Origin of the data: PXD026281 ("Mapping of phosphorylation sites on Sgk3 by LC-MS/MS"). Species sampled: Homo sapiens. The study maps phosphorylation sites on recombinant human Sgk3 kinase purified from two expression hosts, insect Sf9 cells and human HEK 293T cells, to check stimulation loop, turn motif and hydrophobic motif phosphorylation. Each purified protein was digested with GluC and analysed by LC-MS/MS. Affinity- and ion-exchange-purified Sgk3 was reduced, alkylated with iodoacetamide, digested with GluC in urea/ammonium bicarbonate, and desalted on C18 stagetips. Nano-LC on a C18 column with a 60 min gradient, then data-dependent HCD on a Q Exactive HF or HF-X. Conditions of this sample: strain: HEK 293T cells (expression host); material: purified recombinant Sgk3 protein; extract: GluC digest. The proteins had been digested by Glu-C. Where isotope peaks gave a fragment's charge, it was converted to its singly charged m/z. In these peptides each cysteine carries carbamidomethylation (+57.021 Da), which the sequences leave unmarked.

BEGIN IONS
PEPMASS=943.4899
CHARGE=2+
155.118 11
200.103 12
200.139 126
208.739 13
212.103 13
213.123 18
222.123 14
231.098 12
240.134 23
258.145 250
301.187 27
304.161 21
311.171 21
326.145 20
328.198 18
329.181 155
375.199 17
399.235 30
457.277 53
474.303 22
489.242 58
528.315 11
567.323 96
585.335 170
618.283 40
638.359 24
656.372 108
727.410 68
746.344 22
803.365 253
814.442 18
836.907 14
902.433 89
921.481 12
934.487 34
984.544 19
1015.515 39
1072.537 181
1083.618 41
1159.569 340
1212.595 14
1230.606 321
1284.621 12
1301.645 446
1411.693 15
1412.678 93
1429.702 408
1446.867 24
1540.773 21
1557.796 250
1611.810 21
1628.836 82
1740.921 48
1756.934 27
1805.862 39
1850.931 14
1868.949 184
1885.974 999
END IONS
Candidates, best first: {"SGLAKQAASGLVGQENARE": 0.99}
Modified residues: none
Theoretical neutral mass: 1884.9654 Da
Cleavages seen: 15 of 18
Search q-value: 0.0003
From protein: RuvB-like 1 (RUVBL1, Q9Y265)
Protein positions: 29-47
Organism: Homo sapiens
Precursor neutral mass: 1884.965 Da
Ion assignments: 200.103 [int(QA)] | 200.139 [int(AK)] | 240.134 [b3-H2O] | 258.145 [b3] | 301.187 [a4] | 304.161 [y2] | 311.171 [b4-H2O] | 328.198 [int(AKQ)] | 329.181 [b4] | 375.199 [y3] | 399.235 [int(AKQA)] | 457.277 [b5] | 489.242 [y4] | 567.323 [b6-H2O] | 585.335 [b6] | 618.283 [y5] | 638.359 [b7-H2O] | 656.372 [b7] | 727.410 [b8] | 746.344 [y6] | 803.365 [y7] | 814.442 [b9] | 902.433 [y8] | 934.487 [precursor-H2O^2] | 984.544 [b11] | 1015.515 [y9] | 1072.537 [y10] | 1083.618 [b12] | 1159.569 [y11] | 1212.595 [y12-H2O] | 1230.606 [y12] | 1284.621 [y13-NH3] | 1301.645 [y13] | 1411.693 [y14-H2O] | 1412.678 [y14-NH3] | 1429.702 [y14] | 1540.773 [y15-NH3] | 1557.796 [y15] | 1611.810 [y16-NH3] | 1628.836 [y16] | 1885.974 [precursor]